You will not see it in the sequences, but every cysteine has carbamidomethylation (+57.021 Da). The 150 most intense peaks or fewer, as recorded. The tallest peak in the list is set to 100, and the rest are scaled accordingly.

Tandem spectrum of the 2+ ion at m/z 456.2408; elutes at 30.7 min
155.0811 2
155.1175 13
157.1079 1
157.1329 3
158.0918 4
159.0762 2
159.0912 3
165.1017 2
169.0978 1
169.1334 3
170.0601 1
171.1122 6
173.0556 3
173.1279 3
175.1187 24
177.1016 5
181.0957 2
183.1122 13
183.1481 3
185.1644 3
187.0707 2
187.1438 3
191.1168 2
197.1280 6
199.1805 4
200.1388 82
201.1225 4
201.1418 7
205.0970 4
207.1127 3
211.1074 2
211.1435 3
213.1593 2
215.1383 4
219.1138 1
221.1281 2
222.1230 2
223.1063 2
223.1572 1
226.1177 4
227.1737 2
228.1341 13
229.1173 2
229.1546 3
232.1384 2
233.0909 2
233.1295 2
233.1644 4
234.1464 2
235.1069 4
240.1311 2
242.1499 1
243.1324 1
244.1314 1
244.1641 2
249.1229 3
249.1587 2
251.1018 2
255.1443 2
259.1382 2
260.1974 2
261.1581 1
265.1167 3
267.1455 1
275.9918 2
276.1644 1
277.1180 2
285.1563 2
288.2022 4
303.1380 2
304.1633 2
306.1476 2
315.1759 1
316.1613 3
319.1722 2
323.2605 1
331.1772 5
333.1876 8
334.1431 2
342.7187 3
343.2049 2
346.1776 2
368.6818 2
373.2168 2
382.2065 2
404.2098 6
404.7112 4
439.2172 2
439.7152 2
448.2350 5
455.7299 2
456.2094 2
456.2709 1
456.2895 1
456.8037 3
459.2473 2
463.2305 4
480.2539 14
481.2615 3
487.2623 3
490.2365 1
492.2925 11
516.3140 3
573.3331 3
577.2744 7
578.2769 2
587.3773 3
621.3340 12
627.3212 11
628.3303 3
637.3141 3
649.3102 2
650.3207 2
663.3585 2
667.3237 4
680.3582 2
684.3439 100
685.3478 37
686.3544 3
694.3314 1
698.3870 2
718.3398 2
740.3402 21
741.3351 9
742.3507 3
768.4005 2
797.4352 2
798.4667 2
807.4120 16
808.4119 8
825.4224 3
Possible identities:
1. NIGFFGTR	0.99
PTMs: none | Molecular formula: C42H62N12O11 | Monoisotopic mass: 910.4661 Da | Bonds covered: 7 of 7 | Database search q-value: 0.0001 | Observed mass: 910.467 Da | Stretches of unproven order: none
Assigned peaks: y(6) (684.3439), a(2) (200.1388), y(6) iso1 (685.3478), y(1) (175.1187), y(4) (480.2539), b(2) (228.1341), y(5) (627.3212), y(3) (333.1876), a(2) iso1 (201.1418), IG internal (171.1122), GF-CO internal (177.1016), y(6)-NH3 (667.3237), y(4)-NH3 (463.2305), y(1)-NH3 (158.0918), GF internal (205.0970), y(5) iso1 (628.3303), y(3)-NH3 (316.1613), y(6) iso2 (686.3544), y(4) iso1 (481.2615), b(2)-NH3 (211.1074), y(2)-NH3 (259.1382), b(3) (285.1563), y(7) (797.4352), GT internal (159.0762), y(3)-H2O (315.1759), y(1)-H2O (157.1079), b(3)-H2O (267.1455), y(2) (276.1644)

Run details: Sample origin: Nicotiana benthamiana. Conditions of this sample: material: leaf; treatment: biotin labelling; time: 2 h; extract: streptavidin enrichment of biotinylated proteins. Proteolysis was carried out with trypsin. Precursors were fragmented using HCD; instrument: Q Exactive.